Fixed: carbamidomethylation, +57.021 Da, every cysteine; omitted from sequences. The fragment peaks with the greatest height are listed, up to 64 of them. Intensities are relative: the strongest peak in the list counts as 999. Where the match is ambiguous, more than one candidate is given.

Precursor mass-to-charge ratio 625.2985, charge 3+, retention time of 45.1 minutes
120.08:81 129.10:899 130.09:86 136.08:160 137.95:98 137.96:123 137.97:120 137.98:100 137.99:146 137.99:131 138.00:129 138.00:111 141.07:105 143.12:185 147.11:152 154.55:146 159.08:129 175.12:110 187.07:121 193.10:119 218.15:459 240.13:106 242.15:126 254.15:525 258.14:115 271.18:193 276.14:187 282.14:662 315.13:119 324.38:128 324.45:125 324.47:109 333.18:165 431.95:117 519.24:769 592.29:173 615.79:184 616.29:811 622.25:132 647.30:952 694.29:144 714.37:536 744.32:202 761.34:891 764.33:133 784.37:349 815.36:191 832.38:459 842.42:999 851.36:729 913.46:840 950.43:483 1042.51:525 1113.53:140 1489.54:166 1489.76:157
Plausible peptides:
- KLEEVDAGAEANGAGEDAK | confident
Elemental formula: C76H124N22O33
Calculated monoisotopic mass: 1872.8701 Da
Mass error: +1.9 ppm
Explained intensity: 53%
Backbone bonds with an ion: 10 of 18
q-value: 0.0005
Order not fixed by the main ion series: K1-D6, A7-G8, G13-A14, G15-E16
Assigned peaks:
- b8, 842.42
- y7, 647.30
- y1-H2O, 129.10
- y8, 761.34
- b9, 913.46
- y5, 519.24
- b6, 714.37
- b10, 1042.51
- y9, 832.38
- y2, 218.15
- y8-NH3, 744.32
- y9-NH3, 815.36
- y3, 333.18
- y1, 147.11
- b11, 1113.53
- int DA-CO, 159.08
- int DA, 187.07
- int EAN, 315.13
- y1-NH3, 130.09

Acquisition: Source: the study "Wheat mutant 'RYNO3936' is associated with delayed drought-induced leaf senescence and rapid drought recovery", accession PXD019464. Sample source (organism): Triticum aestivum. Wheat mutant RYNO3936 and its wild-type parent Tugela DN were subjected to water deficit stress and re-watering. Leaf proteomes were compared over time (day 0, 7, 14, 21) by iTRAQ LC-MS. Leaf TCA/acetone protein extraction, reduction, MMTS alkylation, trypsin digestion, C18 stage-tip cleanup, iTRAQ labelling, LC-MS/MS on Orbitrap Fusion. The sample: material: leaf. The enzyme used for digestion was trypsin. Data acquired on Orbitrap Fusion.